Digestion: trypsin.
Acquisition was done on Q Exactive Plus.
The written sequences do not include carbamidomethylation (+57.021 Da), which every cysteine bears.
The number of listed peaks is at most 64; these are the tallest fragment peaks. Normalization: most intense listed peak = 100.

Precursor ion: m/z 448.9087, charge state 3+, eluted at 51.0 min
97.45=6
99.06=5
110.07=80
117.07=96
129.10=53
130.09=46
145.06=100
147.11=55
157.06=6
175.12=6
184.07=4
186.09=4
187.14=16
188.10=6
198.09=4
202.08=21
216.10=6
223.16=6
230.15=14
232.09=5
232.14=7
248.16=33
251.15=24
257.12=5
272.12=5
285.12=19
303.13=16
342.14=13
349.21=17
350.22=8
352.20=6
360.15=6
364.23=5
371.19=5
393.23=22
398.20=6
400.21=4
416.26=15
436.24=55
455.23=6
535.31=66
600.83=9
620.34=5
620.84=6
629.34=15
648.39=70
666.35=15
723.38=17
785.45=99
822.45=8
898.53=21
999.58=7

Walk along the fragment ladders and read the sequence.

Precursor at m/z 448.9087 and 3+, hence neutral mass 1343.704 Da.

From the C-terminus, the y series, with water plus one proton (19.018) as its origin:
y1 147.11: +128.09 = K
y2 248.16: +101.05 = T
y3 349.21: +101.05 = T
y4 436.24: +87.03 = S
y5 535.31: +99.07 = V
y6 648.39: +113.08 = L/I
y7 785.45: +137.06 = H
y8 898.53: +113.08 = L/I
y9 999.58: +101.05 = T
Interval from the last y ion to the full peptide (MH+): 345.13 = a gap (residues unknown)

b series, read from the N-terminus, beginning at a proton (1.007):
b2 145.06: +144.05 = a gap that fits G + S (order open)
b3 232.09: +87.03 = S

From b 232.09, y 999.58 and the neutral mass: 114.05 = N

The steps fix {144.05}SNTLHLVSTTK, where a mass stands for residues that they leave open. L is written for L/I.

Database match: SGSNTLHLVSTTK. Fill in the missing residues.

144.05 = SG (calculated 144.053)
Peptide mass: 1343.704 Da (calculated).

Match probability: 99%
Ions assigned: 145.06 -> b2, 785.45 -> y7, 117.07 -> a2, 110.07 -> imm H, 648.39 -> y6, 535.31 -> y5, 436.24 -> y4, 147.11 -> y1, 129.10 -> y1-H2O, 130.09 -> y1-NH3, 248.16 -> y2, 251.15 -> internal LH, 393.23 -> y7(2+), 202.08 -> internal SN, 898.53 -> y8, 285.12 -> internal SNT-H2O, 349.21 -> y3, 303.13 -> internal SNT, 629.34 -> y12(2+), 230.15 -> y2-H2O, 600.83 -> y11(2+), 350.22 -> internal HLV, 999.58 -> y9, 620.84 -> y12-NH3(2+), 352.20 -> internal TLH, 216.10 -> internal NT, 223.16 -> internal LH-CO, 360.15 -> internal GSNT, 188.10 -> internal NT-CO, 620.34 -> y12-H2O(2+), 364.23 -> internal LHL, 232.09 -> b3, 184.07 -> internal SN-H2O, 198.09 -> internal NT-H2O